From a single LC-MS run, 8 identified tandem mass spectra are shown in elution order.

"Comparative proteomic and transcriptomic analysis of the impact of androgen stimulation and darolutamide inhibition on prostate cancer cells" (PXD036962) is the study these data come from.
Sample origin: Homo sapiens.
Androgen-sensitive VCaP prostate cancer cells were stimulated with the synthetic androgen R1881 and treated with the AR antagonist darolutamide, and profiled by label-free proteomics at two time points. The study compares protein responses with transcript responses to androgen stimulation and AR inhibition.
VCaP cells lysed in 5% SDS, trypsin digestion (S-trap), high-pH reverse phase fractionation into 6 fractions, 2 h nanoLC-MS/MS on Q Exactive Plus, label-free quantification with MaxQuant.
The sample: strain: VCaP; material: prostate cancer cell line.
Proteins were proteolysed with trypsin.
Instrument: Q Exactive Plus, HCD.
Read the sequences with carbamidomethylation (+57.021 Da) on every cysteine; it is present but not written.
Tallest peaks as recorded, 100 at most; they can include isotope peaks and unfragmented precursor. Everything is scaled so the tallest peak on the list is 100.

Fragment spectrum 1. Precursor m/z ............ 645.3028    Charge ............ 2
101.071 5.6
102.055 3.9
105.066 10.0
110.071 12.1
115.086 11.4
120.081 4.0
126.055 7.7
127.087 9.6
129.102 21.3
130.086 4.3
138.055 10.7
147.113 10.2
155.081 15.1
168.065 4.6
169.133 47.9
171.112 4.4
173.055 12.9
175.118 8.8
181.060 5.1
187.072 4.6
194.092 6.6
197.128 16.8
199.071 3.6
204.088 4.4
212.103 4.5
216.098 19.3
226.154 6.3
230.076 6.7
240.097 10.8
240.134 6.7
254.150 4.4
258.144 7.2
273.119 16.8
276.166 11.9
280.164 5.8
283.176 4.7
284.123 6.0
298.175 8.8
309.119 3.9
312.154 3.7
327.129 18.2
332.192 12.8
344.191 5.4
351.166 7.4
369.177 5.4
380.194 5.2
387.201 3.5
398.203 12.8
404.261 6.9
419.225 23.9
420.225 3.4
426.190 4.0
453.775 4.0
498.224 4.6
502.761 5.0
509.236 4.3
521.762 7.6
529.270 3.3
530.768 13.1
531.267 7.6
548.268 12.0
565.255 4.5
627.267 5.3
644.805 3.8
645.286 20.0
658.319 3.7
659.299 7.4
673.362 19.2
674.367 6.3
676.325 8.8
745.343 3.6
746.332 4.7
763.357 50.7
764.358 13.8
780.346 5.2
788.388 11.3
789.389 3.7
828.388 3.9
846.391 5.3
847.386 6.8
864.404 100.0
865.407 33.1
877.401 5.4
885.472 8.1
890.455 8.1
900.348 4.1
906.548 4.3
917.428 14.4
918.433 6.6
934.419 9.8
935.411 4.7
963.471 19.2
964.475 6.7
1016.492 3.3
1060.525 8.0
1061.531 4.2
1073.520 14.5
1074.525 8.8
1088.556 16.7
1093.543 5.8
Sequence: DGGPVTSQESGQK [firm]
Theoretical neutral mass: 1288.5895 Da
Mass error: +1.2 ppm
Matched intensity: 49%
Taxon: Homo sapiens
Fragment ions: y1 (147.113); y3 (332.192); y4 (419.225); y5 (548.268); y6 (676.325); y7 (763.357); y8 (864.404); y9 (963.471); y10 (1060.525); y10 2+ (530.768); b2 (173.055); b3 (230.076); b4 (327.129); y1-H2O (129.102); y1-NH3 (130.086); y2-NH3 (258.144); y6-H2O (658.319); y6-NH3 (659.299); y7-H2O (745.343); y7-NH3 (746.332); y8-H2O (846.391); y8-NH3 (847.386); y10-H2O 2+ (521.762); b4-H2O (309.119); b6-H2O (509.236); internal GGP (212.103); internal GPV (254.150); internal SGQ (273.119); internal PVT-H2O (280.164); internal PVT (298.175); imm Q (101.071); imm E (102.055); y4 13C (420.225); y10 2+ 13C (531.267); y7 13C (764.358); y8 13C (865.407); y9 13C (964.475); y10 13C (1061.531)

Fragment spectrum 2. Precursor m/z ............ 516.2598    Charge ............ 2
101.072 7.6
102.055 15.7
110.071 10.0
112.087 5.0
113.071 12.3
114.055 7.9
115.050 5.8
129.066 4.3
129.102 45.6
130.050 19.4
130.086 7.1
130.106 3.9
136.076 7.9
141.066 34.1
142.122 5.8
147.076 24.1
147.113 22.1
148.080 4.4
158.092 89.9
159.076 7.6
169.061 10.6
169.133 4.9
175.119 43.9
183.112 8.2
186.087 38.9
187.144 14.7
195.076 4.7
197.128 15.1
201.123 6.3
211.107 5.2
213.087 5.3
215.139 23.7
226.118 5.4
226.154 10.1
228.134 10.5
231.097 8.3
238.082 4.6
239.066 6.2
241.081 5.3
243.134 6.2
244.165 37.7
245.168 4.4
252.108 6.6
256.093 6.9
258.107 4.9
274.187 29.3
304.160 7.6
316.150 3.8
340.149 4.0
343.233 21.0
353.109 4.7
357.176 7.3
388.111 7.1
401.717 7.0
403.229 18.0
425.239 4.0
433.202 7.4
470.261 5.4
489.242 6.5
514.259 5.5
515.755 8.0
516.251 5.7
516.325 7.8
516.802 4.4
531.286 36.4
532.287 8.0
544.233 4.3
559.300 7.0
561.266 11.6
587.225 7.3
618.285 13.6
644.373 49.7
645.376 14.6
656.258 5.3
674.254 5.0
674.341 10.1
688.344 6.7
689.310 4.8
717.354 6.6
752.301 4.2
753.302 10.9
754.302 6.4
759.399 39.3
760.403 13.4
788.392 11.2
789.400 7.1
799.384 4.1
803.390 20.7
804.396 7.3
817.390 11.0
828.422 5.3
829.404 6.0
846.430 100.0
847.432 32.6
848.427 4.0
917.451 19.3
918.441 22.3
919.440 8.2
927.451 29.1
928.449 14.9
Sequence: NASDLQEVR [firm]
Theoretical neutral mass: 1030.5043 Da
Mass error: +0.7 ppm
Matched intensity: 43%
Taxon: Homo sapiens
Fragment ions: y1 (175.119); y2 (274.187); y3 (403.229); y4 (531.286); y5 (644.373); y6 (759.399); y7 (846.430); b2 (186.087); y4-NH3 (514.259); y7-H2O (828.422); y7-NH3 (829.404); b2-NH3 (169.061); b3-NH3 (256.093); a2 (158.092); internal SDL (316.150); internal DLQ (357.176); internal LQEV (470.261); imm Q (101.072); imm E (102.055); imm R-NH3 (112.087); y4 13C (532.287); y5 13C (645.376); y6 13C (760.403); y7 13C (847.432)

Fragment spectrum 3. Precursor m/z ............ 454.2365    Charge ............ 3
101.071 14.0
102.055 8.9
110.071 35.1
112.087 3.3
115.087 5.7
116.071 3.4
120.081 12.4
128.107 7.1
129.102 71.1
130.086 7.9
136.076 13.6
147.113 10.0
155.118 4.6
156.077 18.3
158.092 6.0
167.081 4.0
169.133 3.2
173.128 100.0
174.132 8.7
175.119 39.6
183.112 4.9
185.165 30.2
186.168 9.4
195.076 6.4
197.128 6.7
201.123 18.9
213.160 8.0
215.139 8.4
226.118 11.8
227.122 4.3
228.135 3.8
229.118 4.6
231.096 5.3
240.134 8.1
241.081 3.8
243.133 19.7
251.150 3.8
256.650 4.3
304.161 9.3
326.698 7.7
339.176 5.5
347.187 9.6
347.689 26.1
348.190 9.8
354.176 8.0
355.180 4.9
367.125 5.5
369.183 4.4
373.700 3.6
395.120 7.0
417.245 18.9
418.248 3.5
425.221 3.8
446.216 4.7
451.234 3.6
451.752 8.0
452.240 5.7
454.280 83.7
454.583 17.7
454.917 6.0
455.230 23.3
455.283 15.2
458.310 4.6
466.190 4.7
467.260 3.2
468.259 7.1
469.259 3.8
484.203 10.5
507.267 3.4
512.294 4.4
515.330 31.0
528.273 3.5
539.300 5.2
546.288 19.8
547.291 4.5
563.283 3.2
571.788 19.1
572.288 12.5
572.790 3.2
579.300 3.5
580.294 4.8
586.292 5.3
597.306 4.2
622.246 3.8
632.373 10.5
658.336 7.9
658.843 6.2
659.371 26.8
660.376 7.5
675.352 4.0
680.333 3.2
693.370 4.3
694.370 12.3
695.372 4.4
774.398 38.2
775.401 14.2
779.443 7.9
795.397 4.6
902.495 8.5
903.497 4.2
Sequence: TVEEKDLEIER [firm]
Theoretical neutral mass: 1359.6882 Da
Mass error: -0.4 ppm
Matched intensity: 34%
Taxon: Homo sapiens
Fragment ions: y1 (175.119); y2 (304.161); y3 (417.245); y4 (546.288); y5 (659.371); y6 (774.398); y7 (902.495); y7 2+ (451.752); b2 (201.123); y1-NH3 (158.092); y4-H2O (528.273); y8-H2O 2+ (507.267); y9-H2O 2+ (571.788); b2-H2O (183.112); a2 (173.128); imm E (102.055); imm R-NH3 (112.087); a2 13C (174.132); y3 13C (418.248); y4 13C (547.291); y9-H2O 2+ 13C (572.288); y9-H2O 2+ 13C2 (572.790); y5 13C (660.376); y6 13C (775.401); y7 13C (903.497)

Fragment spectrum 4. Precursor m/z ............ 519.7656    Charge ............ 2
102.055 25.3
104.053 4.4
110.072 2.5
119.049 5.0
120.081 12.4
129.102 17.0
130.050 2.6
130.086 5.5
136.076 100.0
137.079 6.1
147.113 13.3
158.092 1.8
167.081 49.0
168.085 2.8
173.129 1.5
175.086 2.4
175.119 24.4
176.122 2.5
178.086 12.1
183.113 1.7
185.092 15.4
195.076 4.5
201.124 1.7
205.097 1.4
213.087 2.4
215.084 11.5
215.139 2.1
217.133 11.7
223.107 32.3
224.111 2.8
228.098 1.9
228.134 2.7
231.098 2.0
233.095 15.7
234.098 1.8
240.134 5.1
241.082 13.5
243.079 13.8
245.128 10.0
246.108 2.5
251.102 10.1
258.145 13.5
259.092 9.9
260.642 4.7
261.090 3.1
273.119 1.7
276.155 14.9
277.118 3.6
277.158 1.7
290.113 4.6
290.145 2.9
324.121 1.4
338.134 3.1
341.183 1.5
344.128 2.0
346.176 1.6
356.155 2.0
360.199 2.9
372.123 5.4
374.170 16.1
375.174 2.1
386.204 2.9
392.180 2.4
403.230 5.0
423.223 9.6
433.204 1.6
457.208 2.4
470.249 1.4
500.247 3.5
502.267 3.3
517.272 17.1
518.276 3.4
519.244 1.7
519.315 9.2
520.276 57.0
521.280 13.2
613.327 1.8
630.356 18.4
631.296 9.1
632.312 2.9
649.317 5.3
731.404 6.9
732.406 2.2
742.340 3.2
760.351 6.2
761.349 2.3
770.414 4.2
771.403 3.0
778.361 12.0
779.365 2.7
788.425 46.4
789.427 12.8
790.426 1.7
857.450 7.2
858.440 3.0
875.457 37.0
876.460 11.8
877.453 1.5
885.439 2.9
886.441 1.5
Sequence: YSGTLNLDR [firm]
Theoretical neutral mass: 1037.5142 Da
Mass error: +2.4 ppm
Matched intensity: 45%
Taxon: Homo sapiens
Fragment ions: y1 (175.119); y2 (290.145); y3 (403.230); y4 (517.272); y5 (630.356); y6 (731.404); y7 (788.425); y8 (875.457); b2 (251.102); y1-NH3 (158.092); y2-NH3 (273.119); y3-NH3 (386.204); y4-NH3 (500.247); y5-NH3 (613.327); y7-H2O (770.414); y7-NH3 (771.403); y8-H2O (857.450); b2-H2O (233.095); b3-H2O (290.113); a2 (223.107); internal TL (215.139); internal SGT-H2O (228.098); internal LN (228.134); internal SGT (246.108); imm Y (136.076); imm Y 13C (137.079); y1 13C (176.122); a2 13C (224.111); b2-H2O 13C (234.098); y4 13C (518.276); y6 13C (732.406); y7 13C (789.427); y7 13C2 (790.426); y8 13C (876.460)
Likely co-fragmented peptide: EMEEPFEK/2 at m/z 519.73, with y1 (147.113); b2 (261.090); y2 (276.155); y3 (423.223); y4 (520.276); y5 (649.317); y6 (778.361)

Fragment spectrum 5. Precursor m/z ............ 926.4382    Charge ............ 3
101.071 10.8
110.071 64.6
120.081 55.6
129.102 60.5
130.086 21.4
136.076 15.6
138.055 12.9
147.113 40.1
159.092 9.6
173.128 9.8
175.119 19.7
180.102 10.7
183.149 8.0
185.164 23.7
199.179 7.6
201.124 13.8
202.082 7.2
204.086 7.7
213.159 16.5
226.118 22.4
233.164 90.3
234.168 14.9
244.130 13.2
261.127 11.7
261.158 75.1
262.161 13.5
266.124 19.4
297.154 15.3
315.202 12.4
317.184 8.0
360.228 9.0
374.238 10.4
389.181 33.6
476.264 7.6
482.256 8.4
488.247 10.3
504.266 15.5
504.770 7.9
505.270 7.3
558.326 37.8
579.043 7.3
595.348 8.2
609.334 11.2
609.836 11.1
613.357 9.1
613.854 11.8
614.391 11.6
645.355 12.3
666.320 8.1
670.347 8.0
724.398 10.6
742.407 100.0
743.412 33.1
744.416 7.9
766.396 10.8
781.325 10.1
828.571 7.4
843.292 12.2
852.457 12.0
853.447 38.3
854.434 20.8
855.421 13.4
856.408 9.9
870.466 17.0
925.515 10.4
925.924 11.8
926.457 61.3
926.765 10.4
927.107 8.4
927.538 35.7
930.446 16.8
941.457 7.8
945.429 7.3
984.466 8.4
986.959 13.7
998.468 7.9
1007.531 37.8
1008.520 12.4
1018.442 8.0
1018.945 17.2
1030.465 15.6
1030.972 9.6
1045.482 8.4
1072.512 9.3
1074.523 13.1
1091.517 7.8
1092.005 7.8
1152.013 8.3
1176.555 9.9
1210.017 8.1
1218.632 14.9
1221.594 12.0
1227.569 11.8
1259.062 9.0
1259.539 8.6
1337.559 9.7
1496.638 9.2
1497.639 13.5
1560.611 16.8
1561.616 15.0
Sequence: FIVDGWHEM[Oxidation]DAENPLHQPSPSLNK [firm]
Theoretical neutral mass: 2776.2915 Da
Mass error: +0.5 ppm
Matched intensity: 64%
Taxon: Homo sapiens
Fragment ions: y1 (147.113); y3 (374.238); y5 (558.326); y6 (645.355); y7 (742.407); y8 (870.466); y9 (1007.531); y9 2+ (504.266); y11 2+ (609.334); y14 2+ (766.396); y18 2+ (1030.465); y20 2+ (1152.013); b2 (261.158); b3 (360.228); b7 (855.421); b8 (984.466); b13 (1560.611); b17 2+ (1018.442); b22 2+ (1259.062); y1-H2O (129.102); y1-NH3 (130.086); y2-NH3 (244.130); y7-H2O (724.398); y8-H2O (852.457); y8-NH3 (853.447); b13-CH4SO (1496.638); b16-H2O 2+ (945.429); a2 (233.164); internal SL-CO (173.128); internal IV-CO (185.164); internal SL (201.124); internal IV (213.159); internal QP (226.118); internal HQ (266.124); internal PLHQ (476.264); imm Q (101.071); imm H (110.071); imm F (120.081); imm W (159.092); a2 13C (234.168); b2 13C (262.161); y9 2+ 13C (504.770); y9 2+ 13C2 (505.270); y11 2+ 13C (609.836); y7 13C (743.412); y7 13C2 (744.416); b17 2+ 13C (1018.945); y18 2+ 13C (1030.972); b13-CH4SO 13C (1497.639); b13 13C (1561.616)

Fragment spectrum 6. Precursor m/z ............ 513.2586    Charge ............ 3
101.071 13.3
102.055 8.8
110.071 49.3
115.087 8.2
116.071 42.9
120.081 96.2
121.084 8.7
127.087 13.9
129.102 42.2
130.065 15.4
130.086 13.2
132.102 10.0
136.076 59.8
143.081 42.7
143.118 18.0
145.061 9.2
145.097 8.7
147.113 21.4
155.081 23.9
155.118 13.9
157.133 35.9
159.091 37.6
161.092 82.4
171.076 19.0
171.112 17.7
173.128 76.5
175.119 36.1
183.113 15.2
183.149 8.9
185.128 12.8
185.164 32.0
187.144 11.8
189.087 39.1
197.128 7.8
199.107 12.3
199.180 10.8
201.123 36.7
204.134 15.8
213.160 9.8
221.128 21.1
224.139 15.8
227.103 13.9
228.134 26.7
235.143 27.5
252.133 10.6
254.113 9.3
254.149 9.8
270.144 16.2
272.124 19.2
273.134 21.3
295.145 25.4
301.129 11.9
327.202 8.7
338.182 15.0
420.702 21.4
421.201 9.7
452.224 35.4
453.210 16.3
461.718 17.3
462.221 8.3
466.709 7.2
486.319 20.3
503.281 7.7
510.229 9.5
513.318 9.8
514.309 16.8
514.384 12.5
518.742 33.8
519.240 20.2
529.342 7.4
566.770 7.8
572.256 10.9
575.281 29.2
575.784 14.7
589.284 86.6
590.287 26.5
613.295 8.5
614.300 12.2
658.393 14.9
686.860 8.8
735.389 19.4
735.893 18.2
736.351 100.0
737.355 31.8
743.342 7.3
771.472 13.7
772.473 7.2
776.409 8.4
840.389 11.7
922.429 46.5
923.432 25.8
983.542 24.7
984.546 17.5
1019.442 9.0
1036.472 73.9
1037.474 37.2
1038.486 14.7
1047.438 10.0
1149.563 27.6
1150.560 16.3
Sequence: TSTVINWFHNYR [firm]
Theoretical neutral mass: 1536.7474 Da
Mass error: +4.3 ppm
Matched intensity: 62%
Taxon: Homo sapiens
Fragment ions: y1 (175.119); y2 (338.182); y3 (452.224); y4 (589.284); y4 2+ (295.145); y5 (736.351); y6 (922.429); y6 2+ (461.718); y7 (1036.472); y7 2+ (518.742); y8 (1149.563); y8 2+ (575.281); b2 (189.087); y4-NH3 (572.256); y6-NH3 2+ (453.210); y7-NH3 (1019.442); y7-NH3 2+ (510.229); y8-NH3 2+ (566.770); b2-H2O (171.076); b3-H2O (272.124); a2 (161.092); internal TV-CO (173.128); internal TV-H2O (183.113); internal VI-CO (185.164); internal TV (201.123); internal VI (213.160); internal IN (228.134); internal NW-CO (273.134); internal NW (301.129); internal VIN (327.202); imm H (110.071); imm F (120.081); imm Y (136.076); imm W (159.091); imm F 13C (121.084); y6 2+ 13C (462.221); y7 2+ 13C (519.240); y8 2+ 13C (575.784); y4 13C (590.287); y5 13C (737.355); y6 13C (923.432); y7 13C (1037.474); y7 13C2 (1038.486); y8 13C (1150.560)

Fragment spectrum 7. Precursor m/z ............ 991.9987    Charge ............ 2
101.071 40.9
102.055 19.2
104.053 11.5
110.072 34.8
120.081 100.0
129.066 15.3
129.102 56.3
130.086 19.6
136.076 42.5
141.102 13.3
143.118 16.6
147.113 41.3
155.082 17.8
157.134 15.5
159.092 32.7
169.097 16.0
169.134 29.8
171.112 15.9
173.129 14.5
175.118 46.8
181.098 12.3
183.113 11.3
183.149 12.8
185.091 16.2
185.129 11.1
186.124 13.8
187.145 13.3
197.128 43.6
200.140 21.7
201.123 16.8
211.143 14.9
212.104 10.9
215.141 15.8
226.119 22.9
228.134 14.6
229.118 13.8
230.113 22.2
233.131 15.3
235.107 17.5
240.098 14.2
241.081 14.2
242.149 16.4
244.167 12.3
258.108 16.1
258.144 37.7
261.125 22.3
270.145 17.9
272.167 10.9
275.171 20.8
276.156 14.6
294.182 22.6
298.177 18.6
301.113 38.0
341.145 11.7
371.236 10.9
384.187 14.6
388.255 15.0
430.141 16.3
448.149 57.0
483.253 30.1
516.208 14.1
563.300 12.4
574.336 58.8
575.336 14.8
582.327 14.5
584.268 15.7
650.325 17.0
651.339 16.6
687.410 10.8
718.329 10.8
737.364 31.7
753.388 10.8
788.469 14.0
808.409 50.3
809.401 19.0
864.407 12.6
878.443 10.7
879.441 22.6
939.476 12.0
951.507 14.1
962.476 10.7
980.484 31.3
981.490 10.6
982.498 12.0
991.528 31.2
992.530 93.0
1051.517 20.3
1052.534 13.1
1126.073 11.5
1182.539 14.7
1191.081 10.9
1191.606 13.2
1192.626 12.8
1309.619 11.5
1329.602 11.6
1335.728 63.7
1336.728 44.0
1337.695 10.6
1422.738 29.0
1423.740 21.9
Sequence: DGQM[Oxidation]LSPSSLYTIWLQK [firm]
Theoretical neutral mass: 1981.9819 Da
Mass error: +0.5 ppm
Matched intensity: 30%
Taxon: Homo sapiens
Fragment ions: y1 (147.113); y2 (275.171); y3 (388.255); y4 (574.336); y5 (687.410); y6 (788.469); y11 (1335.728); b3 (301.113); b4 (448.149); y1-H2O (129.102); y1-NH3 (130.086); y2-NH3 (258.144); b4-H2O (430.141); b6-CH4SO (584.268); internal LSP (298.177); imm Q (101.071); imm M (104.053); imm Y (136.076); imm W (159.092); y4 13C (575.336); y11 13C (1336.728)

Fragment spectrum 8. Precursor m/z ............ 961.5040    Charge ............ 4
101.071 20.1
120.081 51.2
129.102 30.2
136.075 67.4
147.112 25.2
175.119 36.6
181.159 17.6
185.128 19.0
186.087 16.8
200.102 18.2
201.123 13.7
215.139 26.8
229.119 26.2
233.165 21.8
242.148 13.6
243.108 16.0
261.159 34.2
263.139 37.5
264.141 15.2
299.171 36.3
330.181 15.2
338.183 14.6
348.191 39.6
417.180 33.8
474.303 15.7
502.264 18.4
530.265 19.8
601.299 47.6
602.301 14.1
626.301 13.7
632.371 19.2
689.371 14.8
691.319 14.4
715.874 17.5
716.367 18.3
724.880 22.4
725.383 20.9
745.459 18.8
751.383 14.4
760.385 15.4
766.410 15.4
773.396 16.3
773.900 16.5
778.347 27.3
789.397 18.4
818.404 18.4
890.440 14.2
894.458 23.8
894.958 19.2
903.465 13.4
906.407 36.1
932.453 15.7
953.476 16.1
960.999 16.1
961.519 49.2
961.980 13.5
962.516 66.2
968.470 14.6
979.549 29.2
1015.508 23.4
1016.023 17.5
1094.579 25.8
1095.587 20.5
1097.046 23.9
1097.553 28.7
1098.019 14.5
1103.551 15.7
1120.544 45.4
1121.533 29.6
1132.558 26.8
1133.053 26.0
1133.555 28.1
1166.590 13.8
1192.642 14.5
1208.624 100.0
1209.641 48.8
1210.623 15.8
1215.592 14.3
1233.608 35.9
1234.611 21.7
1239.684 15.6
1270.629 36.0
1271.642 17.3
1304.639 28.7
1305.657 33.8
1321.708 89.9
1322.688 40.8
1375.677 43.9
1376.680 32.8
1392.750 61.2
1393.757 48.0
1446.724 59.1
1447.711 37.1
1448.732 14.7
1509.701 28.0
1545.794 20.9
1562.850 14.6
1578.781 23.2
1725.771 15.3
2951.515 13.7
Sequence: LFSVPHVVQQETTLAYLENQVAAALTLQSSHEYR [firm]
Theoretical neutral mass: 3841.9639 Da
Mass error: +6.0 ppm
Matched intensity: 41%
Taxon: Homo sapiens
Fragment ions: y1 (175.119); y2 (338.183); y5 (691.319); y6 (778.347); y7 (906.407); y9 (1120.544); y10 (1233.608); y11 (1304.639); y12 (1375.677); y13 (1446.724); y14 (1545.794); y14 2+ (773.396); y16 2+ (894.458); y18 2+ (1015.508); y19 2+ (1097.046); y20 2+ (1132.558); y24 3+ (903.465); b2 (261.159); b3 (348.191); b24 2+ (1305.657); y10-H2O (1215.592); b3-H2O (330.181); b13-H2O (1448.732); b13-H2O 2+ (724.880); b14-NH3 (1562.850); a2 (233.165); internal VAA (242.148); internal QVA (299.171); internal PHVVQQ (689.371); imm Q (101.071); imm F (120.081); imm Y (136.075); b13-H2O 2+ 13C (725.383); y14 2+ 13C (773.900); y16 2+ 13C (894.958); y19 2+ 13C (1097.553); y20 2+ 13C (1133.053); y20 2+ 13C2 (1133.555); y10 13C (1234.611); y12 13C (1376.680)